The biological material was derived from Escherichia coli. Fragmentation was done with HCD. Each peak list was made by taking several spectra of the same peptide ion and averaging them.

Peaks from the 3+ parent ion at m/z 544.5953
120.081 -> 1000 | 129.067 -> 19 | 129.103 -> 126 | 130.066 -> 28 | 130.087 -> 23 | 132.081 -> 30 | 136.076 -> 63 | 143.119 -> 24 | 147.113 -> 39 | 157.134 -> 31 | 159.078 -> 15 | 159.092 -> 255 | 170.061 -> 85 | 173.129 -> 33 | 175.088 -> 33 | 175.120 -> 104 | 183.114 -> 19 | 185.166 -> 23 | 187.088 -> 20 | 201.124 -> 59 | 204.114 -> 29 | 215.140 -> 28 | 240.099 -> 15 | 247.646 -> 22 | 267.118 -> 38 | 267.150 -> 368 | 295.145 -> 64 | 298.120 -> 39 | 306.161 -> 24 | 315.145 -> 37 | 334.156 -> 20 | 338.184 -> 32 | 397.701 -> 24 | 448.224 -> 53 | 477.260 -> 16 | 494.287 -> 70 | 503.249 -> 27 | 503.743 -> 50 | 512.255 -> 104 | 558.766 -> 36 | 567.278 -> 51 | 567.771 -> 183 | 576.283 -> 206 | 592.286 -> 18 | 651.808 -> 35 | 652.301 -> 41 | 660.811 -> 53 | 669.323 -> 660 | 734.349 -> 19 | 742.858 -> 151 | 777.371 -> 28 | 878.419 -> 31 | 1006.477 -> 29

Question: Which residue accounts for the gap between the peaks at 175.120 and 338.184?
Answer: For a gap of 163.064, the match is tyrosine (Y), with residue mass 163.063.

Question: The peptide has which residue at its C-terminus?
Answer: Arginine (R)

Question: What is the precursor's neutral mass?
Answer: 1630.764 Da. Working: subtract the proton mass 1.00728 from the m/z, then multiply by 3.

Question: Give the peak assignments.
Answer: y1 175.12, y2 338.18, y3 494.29, y3^2+ 247.65, y6^2+ 397.70, y7^2+ 448.22, y8^2+ 512.26, y9^2+ 576.28, y10^2+ 669.32, y11^2+ 742.86, b2 295.15, y3-NH3 477.26, y4-NH3 592.29, y6-NH3 777.37, y7-NH3 878.42, y8-H2O^2+ 503.25, y8-NH3^2+ 503.74, y9-H2O^2+ 567.28, y9-NH3^2+ 567.77, y10-NH3^2+ 660.81, y11-NH3^2+ 734.35, a2 267.15, int(TG) 159.08, int(FW-CO) 306.16, int(WQ) 315.15, int(FW) 334.16, imm F 120.08, imm Y 136.08, imm W 159.09

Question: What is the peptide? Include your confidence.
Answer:
  FFWQQTGQDRYR (prob. 0.99)